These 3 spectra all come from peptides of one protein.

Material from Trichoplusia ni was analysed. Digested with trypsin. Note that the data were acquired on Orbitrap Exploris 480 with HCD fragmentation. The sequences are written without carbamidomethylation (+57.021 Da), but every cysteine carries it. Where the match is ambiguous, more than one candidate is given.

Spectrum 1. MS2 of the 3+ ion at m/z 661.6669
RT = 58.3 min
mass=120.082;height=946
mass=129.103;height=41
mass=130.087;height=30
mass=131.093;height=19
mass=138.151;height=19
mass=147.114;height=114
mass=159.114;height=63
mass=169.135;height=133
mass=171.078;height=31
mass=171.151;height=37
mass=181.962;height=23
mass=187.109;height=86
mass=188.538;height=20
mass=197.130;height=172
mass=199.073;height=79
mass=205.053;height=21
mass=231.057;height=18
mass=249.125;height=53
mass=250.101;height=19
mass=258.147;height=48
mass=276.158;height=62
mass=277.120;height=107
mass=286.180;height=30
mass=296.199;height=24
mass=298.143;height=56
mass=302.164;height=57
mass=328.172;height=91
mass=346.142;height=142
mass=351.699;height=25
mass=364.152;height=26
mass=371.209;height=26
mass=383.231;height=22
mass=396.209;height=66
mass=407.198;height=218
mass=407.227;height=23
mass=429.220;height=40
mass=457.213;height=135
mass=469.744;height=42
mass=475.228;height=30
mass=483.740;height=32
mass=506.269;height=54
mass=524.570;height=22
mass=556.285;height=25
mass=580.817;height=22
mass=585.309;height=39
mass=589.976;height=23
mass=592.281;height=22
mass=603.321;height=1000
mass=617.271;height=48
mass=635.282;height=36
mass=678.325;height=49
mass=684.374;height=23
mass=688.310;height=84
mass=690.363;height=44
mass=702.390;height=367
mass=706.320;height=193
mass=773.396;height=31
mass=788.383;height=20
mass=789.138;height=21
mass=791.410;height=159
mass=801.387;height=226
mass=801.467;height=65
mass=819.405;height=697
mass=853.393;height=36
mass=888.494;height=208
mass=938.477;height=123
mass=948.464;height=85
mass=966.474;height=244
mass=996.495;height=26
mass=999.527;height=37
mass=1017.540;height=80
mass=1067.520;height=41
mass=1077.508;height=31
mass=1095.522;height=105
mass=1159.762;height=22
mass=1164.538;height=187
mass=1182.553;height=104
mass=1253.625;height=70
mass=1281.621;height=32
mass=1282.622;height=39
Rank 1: ESFRDALFESVVPVMEK [firm, 99%]
Peak assignments:
imm(F)	120.082
y1-H2O	129.103
y1-NH3	130.087
y1	147.114
int. SV-CO	159.114
int. VP-CO	169.135
int. SV	187.109
int. VP	197.130
b2-H2O	199.073
int. FE-CO	249.125
y2-H2O	258.147
y2	276.158
int. FE	277.120
int. SVV	286.180
int. VVP	296.199
y5²⁺	302.164
int. PVM	328.172
b3-H2O	346.142
y6²⁺	351.699
b3	364.152
int. SVVP	383.231
y3	407.198
int. PVME	457.213
b8-NH3²⁺	475.228
b8²⁺	483.740
y4	506.269
y5-H2O	585.309
y5	603.321
b5-H2O	617.271
b5	635.282
a6	678.325
y6-H2O	684.374
b6-H2O	688.310
y6	702.390
b6	706.320
a7	791.410
b7-H2O	801.387
y7	801.467
b7	819.405
y8	888.494
a8	938.477
b8-H2O	948.464
b8	966.474
y9-H2O	999.527
y9	1017.540
a9	1067.520
b9-H2O	1077.508
b9	1095.522
b10-H2O	1164.538
b10	1182.553
a11	1253.625
b11	1281.621
b11 M+1	1282.622

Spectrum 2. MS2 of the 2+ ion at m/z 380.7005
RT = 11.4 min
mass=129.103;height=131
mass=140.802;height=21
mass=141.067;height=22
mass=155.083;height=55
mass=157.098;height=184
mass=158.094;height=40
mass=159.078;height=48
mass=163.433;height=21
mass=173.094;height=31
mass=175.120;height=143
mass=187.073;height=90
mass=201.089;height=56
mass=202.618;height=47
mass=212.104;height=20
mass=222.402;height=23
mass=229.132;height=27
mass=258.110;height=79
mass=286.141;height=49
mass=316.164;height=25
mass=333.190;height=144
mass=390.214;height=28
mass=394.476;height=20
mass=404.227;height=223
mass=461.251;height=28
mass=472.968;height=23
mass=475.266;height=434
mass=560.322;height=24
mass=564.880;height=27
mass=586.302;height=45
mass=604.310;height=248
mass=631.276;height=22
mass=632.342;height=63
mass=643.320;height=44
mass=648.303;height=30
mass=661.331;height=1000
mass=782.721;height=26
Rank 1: VGEAASAR [firm, 99%]
Peak assignments:
a2	129.103
int. AS-H2O	141.067
b2	157.098
y1-NH3	158.094
int. AS	159.078
int. EA-CO	173.094
y1	175.120
int. GE	187.073
int. EA	201.089
y4²⁺	202.618
y2-NH3	229.132
int. GEA	258.110
b3	286.141
y3-NH3	316.164
y3	333.190
y4	404.227
y5	475.266
y6-H2O	586.302
y6	604.310
y7-H2O	643.320
y7	661.331

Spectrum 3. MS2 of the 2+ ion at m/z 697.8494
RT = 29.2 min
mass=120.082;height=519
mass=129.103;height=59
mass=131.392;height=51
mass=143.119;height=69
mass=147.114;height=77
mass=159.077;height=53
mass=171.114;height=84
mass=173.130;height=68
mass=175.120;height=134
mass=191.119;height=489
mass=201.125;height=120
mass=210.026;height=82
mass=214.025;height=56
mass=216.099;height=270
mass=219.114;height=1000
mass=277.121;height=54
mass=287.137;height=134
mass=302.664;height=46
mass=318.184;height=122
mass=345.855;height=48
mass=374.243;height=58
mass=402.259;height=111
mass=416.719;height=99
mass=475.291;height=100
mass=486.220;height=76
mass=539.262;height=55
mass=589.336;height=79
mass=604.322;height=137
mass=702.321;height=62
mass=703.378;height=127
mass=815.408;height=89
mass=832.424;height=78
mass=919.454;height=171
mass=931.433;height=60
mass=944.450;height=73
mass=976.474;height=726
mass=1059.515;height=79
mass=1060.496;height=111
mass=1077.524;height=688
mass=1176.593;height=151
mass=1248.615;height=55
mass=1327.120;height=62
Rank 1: FAVTGSENNTNIK [firm, 99%]
Peak assignments:
imm(F)	120.082
y1-H2O	129.103
int. AV-CO	143.119
y1	147.114
int. TG	159.077
int. AV	171.114
int. VT-CO	173.130
a2	191.119
int. VT	201.125
int. NT	216.099
b2	219.114
b3	318.184
y3	374.243
y7²⁺	416.719
y4	475.291
y10²⁺	539.262
y5	589.336
y6	703.378
y7	832.424
y8	919.454
y9	976.474
y10-H2O	1059.515
y10-NH3	1060.496
y10	1077.524
y11	1176.593

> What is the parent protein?
Enhancer of mRNA-decapping protein 4 isoform X1 (LOC113501101, A0A7E5WB31).

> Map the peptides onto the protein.
FAVTGSENNTNIK (308-320), VGEAASAR (992-999), ESFRDALFESVVPVMEK (1065-1081).

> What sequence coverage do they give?
Coverage by residue: 38 of 1329 (3%).